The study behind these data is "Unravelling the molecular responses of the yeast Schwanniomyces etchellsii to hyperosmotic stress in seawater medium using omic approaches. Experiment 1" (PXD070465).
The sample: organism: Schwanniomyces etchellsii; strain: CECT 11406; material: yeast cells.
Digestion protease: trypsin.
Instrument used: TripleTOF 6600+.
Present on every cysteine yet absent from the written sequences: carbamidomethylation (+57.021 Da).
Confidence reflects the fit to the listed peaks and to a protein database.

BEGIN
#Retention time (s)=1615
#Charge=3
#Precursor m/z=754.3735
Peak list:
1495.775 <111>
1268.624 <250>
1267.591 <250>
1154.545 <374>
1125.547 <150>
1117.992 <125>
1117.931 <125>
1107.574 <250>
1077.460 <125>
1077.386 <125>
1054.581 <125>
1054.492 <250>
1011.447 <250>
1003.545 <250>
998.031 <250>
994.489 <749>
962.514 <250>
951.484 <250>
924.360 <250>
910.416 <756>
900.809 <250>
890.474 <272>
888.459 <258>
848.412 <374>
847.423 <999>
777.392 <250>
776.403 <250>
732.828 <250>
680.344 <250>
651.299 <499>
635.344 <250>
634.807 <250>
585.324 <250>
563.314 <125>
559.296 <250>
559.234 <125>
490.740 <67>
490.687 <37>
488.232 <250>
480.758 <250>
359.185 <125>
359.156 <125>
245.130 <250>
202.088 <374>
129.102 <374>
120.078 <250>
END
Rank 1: NSTYHHGIPFIFPVYPDEK
Confidence: probable
Modified residues: none
Chemical formula: C108H149N25O29
Calculated monoisotopic mass: 2260.0953 Da
Cleavages seen: 6 of 18
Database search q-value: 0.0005
Neutral mass: 2260.099 Da
Assigned peaks:
  847.423 y7
  910.416 b8
  994.489 y8
  651.299 y5
  129.102 y1-H2O
  1154.545 b10
  488.232 y4
  1107.574 y9